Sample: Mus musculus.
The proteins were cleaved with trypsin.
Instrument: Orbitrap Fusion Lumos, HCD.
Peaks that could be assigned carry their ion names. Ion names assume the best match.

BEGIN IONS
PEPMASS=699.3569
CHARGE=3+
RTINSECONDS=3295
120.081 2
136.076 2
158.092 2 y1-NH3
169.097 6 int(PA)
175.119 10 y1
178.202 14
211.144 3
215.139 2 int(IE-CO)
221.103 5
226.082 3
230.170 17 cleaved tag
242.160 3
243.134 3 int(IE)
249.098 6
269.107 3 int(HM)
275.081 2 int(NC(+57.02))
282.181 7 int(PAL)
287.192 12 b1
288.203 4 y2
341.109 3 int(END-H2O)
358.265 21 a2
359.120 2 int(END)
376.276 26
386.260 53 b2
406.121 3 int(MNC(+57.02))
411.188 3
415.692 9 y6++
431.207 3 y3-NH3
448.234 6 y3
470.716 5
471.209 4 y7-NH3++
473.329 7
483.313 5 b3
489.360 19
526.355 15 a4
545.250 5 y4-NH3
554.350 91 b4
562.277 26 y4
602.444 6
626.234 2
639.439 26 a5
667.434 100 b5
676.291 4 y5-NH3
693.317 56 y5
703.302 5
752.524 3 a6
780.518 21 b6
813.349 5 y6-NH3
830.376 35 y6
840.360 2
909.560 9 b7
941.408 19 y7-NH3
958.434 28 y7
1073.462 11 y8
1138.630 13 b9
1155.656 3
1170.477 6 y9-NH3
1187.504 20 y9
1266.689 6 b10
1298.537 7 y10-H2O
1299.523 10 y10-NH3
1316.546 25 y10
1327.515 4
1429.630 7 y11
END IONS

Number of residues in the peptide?
Its length is 16 residues.

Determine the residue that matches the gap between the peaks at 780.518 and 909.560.
Difference 129.042, in line with glutamate (E) (residue mass 129.043).

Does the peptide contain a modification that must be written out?
Yes. What should be reported: a TMT 6/10/11-plex tag on the N-terminus and carbamidomethylation on C14.

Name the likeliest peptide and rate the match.
(+229.16)-GVPALIENDQHMNC(+57.02)IR
Conf.: very high